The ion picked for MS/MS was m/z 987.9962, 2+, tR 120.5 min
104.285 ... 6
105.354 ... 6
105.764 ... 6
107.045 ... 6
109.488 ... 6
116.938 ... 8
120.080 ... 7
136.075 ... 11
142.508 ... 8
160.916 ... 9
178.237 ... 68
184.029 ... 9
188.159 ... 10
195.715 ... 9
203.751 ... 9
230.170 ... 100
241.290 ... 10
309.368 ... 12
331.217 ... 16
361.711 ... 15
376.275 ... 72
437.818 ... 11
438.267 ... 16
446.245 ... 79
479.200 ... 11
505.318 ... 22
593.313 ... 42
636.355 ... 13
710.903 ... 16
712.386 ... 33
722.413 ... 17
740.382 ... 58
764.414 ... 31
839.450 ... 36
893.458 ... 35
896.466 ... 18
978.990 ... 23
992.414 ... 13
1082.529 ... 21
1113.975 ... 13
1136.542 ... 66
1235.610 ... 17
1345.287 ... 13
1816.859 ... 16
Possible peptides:
1. (tmt)-TDFFVGGEEGMAEK(tmt)	confident
Molecular formula: C82[13C]8H137N17[15N]2O28S | Mass error: -1.6 ppm | Share of listed intensity explained: 66% | Backbone bonds with an ion: 10 of 13 | Taxon: Felis catus
Marked peaks: 376.275 y1, 505.318 y2, 764.414 y5, 893.458 y6, 1136.542 y9, 1235.610 y10, 331.217 b1, 446.245 b2, 593.313 b3, 740.382 b4, 839.450 b5, 896.466 b6, 1082.529 b8, 712.386 a4, 978.990 parent-H2O++, 120.080 imm. F, 230.170 tag ion

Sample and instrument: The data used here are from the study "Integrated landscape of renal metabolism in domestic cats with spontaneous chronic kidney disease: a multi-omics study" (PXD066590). The sample was obtained from Felis catus. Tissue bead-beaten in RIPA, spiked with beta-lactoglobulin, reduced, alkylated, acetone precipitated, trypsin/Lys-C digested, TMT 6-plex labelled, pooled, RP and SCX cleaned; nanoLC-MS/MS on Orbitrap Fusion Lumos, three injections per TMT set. Experimental condition: material: kidney cortex. The protein sample was treated with trypsin for digestion. Acquisition was done on Orbitrap Fusion Lumos.